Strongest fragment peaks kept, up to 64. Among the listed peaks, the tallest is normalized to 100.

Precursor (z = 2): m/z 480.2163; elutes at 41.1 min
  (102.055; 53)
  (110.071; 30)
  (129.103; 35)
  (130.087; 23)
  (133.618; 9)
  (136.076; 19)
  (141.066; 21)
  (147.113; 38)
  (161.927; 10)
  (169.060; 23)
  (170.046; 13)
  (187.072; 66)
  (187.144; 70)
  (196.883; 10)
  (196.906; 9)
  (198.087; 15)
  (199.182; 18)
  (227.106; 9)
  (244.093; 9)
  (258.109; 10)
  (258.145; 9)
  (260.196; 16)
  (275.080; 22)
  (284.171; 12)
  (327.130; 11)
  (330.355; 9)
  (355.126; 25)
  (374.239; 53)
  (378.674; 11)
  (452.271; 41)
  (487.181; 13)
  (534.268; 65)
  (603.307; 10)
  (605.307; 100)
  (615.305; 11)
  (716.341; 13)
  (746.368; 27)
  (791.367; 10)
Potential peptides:
  [-17.0265]-QGGEAC[+57.0215]GGIK, 99%
Mods: cyclisation to pyroglutamate on the N-terminus and carbamidomethylation on C6
Calculated mass: 958.4178 Da
Mass error: +0.2 ppm
Explained intensity: 64%
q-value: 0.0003
Protein match: Holocytochrome-c1 synthase (CYT2, Q00873)
Protein positions: 127-136
Protein's organism: Saccharomyces cerevisiae
Residues the ladder does not order: Q1-G2, G3-E4
Ion assignments:
147.11	y(1)
260.20	y(2)
374.24	y(4)
534.27	y(5)
605.31	y(6)
791.37	y(8)
169.06	b(2)
355.13	b(4)
129.10	y(1)-18
130.09	y(1)-17
716.34	y(7)-18
141.07	a(2)
198.09	a(3)
327.13	a(4)
187.07	GE internal
244.09	GGE internal
258.11	GEA internal
275.08	C[+57.0215]GG internal
102.06	Imm-E

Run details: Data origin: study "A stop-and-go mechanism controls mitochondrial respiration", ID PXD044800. The sample analysed here came from Saccharomyces cerevisiae. Sample conditions: material: mitochondria. The peptides come from proteins digested with trypsin. The data come from Orbitrap Exploris 480.